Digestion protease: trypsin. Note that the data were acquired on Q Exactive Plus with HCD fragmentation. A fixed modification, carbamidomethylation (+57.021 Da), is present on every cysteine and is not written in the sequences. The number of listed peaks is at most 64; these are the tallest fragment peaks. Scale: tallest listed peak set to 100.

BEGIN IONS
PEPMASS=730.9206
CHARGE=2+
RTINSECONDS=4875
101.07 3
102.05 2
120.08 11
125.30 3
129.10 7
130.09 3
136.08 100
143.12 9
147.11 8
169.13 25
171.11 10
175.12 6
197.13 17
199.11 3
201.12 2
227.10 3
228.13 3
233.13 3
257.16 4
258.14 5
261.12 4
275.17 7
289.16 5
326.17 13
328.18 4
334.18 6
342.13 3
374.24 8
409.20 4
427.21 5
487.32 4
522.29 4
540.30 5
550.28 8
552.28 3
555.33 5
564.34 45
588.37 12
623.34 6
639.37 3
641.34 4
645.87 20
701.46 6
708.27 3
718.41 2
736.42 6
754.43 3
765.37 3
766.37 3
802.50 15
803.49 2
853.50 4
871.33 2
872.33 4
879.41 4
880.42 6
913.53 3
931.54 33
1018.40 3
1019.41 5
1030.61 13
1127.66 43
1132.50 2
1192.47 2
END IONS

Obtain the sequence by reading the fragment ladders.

At charge 2+, a precursor m/z of 730.9206 gives a neutral mass of 1459.827 Da.

Series: y; read from: C-terminus; start: water plus a proton (19.018):
y1 147.11: +128.09 = K
y2 275.17: +128.06 = Q
y3 374.24: +99.07 = V
y4 487.32: +113.08 = L/I
y5 588.37: +101.05 = T
y6 701.46: +113.09 = L/I
y7 802.50: +101.04 = T
y8 931.54: +129.04 = E
y9 1030.61: +99.07 = V
y10 1127.66: +97.05 = P
Between the last y ion and the whole peptide (MH+): 333.17 = unidentified residues

Series: b; read from: N-terminus; start: a proton (1.007):
b2 171.11: +170.10 = a gap (could be A + V, or G + L/I, in either order)
b3 334.18: +163.07 = Y

Partial sequence: [170.10]YPVETLTLVQK. L is written for L/I.

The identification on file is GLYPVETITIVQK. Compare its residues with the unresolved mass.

170.10: GL, 170.106 by calculation
Its calculated mass is 1459.829 Da, and the precursor gives 1459.827.

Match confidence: 99%
Peak labels:
y1: 147.11
y2: 275.17
y3: 374.24
y4: 487.32
y5: 588.37
y6: 701.46
y7: 802.50
y8: 931.54
y9: 1030.61
y10: 1127.66
y10++: 564.34
y11++: 645.87
b2: 171.11
b3: 334.18
y1-H2O: 129.10
y1-NH3: 130.09
y2-H2O: 257.16
y2-NH3: 258.14
y8-H2O: 913.53
y10-H2O++: 555.33
a2: 143.12
internal-PV-CO: 169.13
internal-PV: 197.13
internal-VQ: 228.13
internal-YP-CO: 233.13
internal-YP: 261.12
internal-PVE: 326.17
internal-PVET: 427.21
internal-PVETI: 540.30
internal-PVETIT: 641.34
imm Q: 101.07
imm E: 102.05
imm Y: 136.08